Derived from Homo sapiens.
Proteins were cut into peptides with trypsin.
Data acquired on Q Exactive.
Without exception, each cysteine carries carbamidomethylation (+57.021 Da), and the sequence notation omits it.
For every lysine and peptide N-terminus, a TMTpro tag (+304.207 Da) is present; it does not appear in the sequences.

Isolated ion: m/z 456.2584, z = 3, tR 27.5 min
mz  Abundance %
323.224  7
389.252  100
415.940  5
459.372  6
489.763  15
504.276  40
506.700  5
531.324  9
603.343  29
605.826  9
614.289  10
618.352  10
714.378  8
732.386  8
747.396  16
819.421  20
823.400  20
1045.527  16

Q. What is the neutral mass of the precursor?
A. 1365.753 Da, from (m/z − 1.00728) × 3.

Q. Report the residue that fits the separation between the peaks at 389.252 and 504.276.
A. The spacing of 115.024 matches aspartate (D), whose residue mass is 115.027.

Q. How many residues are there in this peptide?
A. 9 residues.

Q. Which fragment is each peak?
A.
389.252	y3
489.763	b6 2+
504.276	y4
531.324	b2-NH3
603.343	y5
618.352	b3-NH3
714.378	y6-H2O
732.386	y6
747.396	b4-NH3
819.421	y7

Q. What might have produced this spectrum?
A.
  SRSEVDLTR	99%

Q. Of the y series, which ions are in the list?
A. y3, y4, y5, y6 and y7.

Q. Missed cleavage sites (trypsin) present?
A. Yes; the enzyme missed 1, after R2.

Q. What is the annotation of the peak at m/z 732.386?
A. m/z 732.386 is identified as y6, representing the last 6 residues (EVDLTR), charge 1+.